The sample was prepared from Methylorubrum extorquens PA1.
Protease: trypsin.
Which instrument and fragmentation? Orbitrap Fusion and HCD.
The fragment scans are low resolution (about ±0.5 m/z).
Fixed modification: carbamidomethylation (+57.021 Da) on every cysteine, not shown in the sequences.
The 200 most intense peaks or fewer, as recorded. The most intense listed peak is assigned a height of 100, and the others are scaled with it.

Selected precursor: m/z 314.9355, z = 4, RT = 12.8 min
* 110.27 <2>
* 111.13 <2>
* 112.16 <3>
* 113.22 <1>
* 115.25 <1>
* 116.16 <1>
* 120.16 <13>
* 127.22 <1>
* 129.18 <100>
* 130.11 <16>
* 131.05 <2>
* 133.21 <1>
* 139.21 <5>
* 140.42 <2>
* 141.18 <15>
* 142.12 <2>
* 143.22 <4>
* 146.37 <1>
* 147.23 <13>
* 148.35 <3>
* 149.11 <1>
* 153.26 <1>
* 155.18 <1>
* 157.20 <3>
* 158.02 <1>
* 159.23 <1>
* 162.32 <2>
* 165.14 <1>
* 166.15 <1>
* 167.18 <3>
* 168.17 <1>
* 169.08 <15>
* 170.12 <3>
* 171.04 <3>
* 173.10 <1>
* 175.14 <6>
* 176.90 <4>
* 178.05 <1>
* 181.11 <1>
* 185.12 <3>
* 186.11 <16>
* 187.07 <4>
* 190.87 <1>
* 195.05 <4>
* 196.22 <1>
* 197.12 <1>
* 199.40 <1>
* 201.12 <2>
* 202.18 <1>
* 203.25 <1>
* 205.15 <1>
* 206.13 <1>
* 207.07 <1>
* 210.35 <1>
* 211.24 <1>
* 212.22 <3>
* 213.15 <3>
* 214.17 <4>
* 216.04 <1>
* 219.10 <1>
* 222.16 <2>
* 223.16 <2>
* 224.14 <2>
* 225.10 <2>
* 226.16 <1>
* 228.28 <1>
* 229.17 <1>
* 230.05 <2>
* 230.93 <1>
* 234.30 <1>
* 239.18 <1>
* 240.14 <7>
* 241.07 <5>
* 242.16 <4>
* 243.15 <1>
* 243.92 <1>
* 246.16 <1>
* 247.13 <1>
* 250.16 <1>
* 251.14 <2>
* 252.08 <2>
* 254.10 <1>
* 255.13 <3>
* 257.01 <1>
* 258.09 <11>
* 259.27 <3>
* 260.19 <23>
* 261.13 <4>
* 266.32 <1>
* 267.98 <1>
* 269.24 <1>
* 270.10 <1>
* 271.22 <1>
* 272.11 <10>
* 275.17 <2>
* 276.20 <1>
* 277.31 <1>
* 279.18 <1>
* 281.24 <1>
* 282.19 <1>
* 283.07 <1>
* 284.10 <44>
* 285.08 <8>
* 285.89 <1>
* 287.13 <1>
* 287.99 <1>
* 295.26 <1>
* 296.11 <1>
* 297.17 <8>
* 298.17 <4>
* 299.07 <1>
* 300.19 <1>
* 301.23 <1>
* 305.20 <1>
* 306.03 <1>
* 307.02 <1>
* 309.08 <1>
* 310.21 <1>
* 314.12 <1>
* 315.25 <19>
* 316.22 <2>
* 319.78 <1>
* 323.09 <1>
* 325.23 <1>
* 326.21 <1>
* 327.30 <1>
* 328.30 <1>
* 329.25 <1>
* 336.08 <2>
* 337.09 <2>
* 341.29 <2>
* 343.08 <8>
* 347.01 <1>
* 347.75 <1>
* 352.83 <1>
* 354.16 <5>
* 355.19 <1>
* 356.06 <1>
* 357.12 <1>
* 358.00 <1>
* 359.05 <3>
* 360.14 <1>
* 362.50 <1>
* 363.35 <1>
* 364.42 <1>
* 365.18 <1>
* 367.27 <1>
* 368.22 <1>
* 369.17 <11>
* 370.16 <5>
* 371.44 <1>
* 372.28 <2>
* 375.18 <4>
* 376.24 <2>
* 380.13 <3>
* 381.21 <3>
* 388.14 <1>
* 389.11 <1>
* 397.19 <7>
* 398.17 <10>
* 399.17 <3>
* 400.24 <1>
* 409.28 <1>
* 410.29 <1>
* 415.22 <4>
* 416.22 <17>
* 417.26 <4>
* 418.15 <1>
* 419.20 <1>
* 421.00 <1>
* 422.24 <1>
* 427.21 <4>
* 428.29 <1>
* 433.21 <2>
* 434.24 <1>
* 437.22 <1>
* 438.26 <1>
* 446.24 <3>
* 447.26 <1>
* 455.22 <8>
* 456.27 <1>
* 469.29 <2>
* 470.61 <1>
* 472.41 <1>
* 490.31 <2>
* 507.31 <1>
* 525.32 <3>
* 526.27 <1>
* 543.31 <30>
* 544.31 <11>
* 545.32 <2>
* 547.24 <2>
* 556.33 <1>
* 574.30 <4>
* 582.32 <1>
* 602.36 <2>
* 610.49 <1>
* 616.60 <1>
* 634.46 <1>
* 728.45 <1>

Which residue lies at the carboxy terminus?
Lysine [K].

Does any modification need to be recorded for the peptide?
No.

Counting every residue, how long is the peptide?
A total of 12 residues.

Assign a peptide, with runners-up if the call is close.
KETGIGKPADLK (99%)

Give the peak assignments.
129.18 y1-H2O+, 543.31 y5+, 260.19 y2+, 416.22 b4+, 147.23 y1+, 544.31 y5+ M+1, 258.09 b2+, 398.17 b4-H2O+, 272.11 y5++, 240.14 b2-H2O+, 375.18 y3+, 417.26 b4+ M+1, 446.24 y4+, 525.32 y5-H2O+, 376.24 y3+ M+1, 526.27 y5-H2O+ M+1, 447.26 y4+ M+1

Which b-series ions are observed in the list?
b2 and b4.

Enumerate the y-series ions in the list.
y1, y2, y3, y4 and y5.